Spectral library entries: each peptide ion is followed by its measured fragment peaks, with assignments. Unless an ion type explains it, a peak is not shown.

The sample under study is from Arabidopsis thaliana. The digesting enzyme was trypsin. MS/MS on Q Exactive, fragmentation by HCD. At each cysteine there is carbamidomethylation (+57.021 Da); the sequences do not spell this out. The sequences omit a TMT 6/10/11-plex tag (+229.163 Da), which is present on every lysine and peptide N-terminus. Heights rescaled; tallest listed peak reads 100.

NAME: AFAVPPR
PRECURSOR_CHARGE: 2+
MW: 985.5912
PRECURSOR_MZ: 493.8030
|mz|Height|Ion|
|---:|---:|---:|
|120.081|32|immonium F|
|175.119|50|y1|
|230.170|100|intact tag|
|255.145|12|y2-NH3|
|301.207|13|b1|
|352.197|40|y3-NH3|
|369.224|22|y3|
|448.275|13|b2|
|519.312|57|b3|
|618.383|70|b4|
|686.402|14|y6|
P(correct): 98%

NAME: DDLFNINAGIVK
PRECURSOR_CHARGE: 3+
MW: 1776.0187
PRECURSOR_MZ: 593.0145
|mz|Height|Ion|
|---:|---:|---:|
|120.081|42|immonium F|
|158.092|5|int NA-CO|
|186.088|8|int NA|
|228.133|7|int NI|
|230.170|14|intact tag|
|243.109|5|int NAG|
|262.118|6|int FN|
|376.275|57|y1|
|460.223|26|b2|
|475.343|93|y2|
|573.308|57|b3|
|588.430|15|y3|
|645.451|49|y4|
|692.382|7|a4|
|716.486|19|y5|
|720.377|45|b4|
|806.425|12|a5|
|830.530|18|y6|
|834.419|100|b5|
|947.505|15|b6|
|1061.540|7|b7|
|1172.577|10|b9-NH3|
|1189.609|10|b9|
P(correct): 99%

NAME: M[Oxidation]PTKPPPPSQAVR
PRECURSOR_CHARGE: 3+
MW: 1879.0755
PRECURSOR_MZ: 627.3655
|mz|Height|Ion|
|---:|---:|---:|
|175.118|9|y1|
|230.170|14|intact tag|
|377.204|5|b1|
|466.784|8|b4++|
|606.032|100|parent-CH4SO+++|
|653.396|5|y10++|
|752.443|21|y12++|
|754.422|6|y7|
|851.471|8|y8|
|948.523|26|y9|
P(correct): 99%